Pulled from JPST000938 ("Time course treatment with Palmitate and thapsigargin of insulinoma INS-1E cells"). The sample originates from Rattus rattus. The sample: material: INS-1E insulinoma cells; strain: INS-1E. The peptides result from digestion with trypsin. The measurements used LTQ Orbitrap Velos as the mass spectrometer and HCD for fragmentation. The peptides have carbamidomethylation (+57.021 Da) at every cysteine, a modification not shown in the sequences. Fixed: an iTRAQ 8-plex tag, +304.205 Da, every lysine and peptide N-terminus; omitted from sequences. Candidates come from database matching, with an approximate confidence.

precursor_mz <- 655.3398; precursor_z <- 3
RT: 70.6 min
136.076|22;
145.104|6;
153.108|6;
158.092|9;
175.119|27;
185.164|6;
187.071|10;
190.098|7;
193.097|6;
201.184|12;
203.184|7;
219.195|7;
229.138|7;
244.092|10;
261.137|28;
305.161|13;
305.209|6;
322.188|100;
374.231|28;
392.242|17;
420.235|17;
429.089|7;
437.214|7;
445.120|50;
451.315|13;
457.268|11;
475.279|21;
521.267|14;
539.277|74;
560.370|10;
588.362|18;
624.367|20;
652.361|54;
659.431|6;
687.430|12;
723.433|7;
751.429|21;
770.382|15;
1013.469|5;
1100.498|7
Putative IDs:
#1 SM[Oxidation]LVISGGEGYIDFR (near certain)
PTMs: oxidation on M2
Elemental formula: C80[13C]7H138N21[15N]O27S
Theoretical neutral mass: 1963.0028 Da
Mass error: -2.6 ppm
Observed mass: 1962.998 Da
Stretches of unproven order: G7-E9, G10-I12
Fragment assignments: 136.076 = immonium Y, 158.092 = y1-17, 175.119 = y1, 187.071 = internal GE, 244.092 = internal GGE, 305.161 = y2-17, 305.209 = cleaved tag, 322.188 = y2, 392.242 = b1, 437.214 = y3, 475.279 = b2-64, 521.267 = b2-18, 539.277 = b2, 588.362 = b3-64, 624.367 = a3, 652.361 = b3, 687.430 = b4-64, 723.433 = a4, 751.429 = b4, 770.382 = y6, 1013.469 = y9, 1100.498 = y10